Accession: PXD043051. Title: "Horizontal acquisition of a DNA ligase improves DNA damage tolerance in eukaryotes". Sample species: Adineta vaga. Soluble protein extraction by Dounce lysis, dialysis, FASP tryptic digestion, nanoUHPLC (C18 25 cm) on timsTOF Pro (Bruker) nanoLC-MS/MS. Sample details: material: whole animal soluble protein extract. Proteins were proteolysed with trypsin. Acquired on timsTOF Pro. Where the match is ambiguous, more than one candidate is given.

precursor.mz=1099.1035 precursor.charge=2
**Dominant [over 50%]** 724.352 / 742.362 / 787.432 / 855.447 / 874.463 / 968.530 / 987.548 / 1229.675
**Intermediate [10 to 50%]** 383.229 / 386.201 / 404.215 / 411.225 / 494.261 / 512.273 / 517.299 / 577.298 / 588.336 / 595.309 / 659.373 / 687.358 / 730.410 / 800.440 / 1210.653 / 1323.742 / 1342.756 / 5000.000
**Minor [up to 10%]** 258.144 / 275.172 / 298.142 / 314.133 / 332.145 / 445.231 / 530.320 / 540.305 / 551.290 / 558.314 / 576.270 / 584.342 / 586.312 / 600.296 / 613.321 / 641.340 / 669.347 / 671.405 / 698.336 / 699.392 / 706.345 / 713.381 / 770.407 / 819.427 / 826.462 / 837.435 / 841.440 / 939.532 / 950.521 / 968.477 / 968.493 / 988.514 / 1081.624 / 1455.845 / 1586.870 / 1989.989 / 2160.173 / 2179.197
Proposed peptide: [Gln->pyro-Glu]-QSVITTELIEIISGAAALEQK
Confidence: 99%
PTMs: cyclisation to pyroglutamate on the N-terminus | Matched intensity: 85% | Bonds covered: 16 of 20 | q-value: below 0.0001 | Precursor neutral mass: 2196.192 Da | Residues the ladder does not order: Q1-V3, E10-I11, Q20-K21
Fragment ions:
275.172,y2
404.215,y3
517.299,y4
588.336,y5
659.373,y6
730.410,y7
787.432,y8
874.463,y9
987.548,y10
1229.675,y12
1342.756,y13
1455.845,y14
298.142,b3
411.225,b4
512.273,b5
613.321,b6
742.362,b7
855.447,b8
968.530,b9
1210.653,b11
1323.742,b12
258.144,y2-NH3
386.201,y3-H2O
713.381,y7-NH3
770.407,y8-NH3
494.261,b5-H2O
595.309,b6-H2O
724.352,b7-H2O
837.435,b8-H2O
383.229,a4
314.133,TTE-H2O internal
332.145,TTE internal
445.231,ITTE internal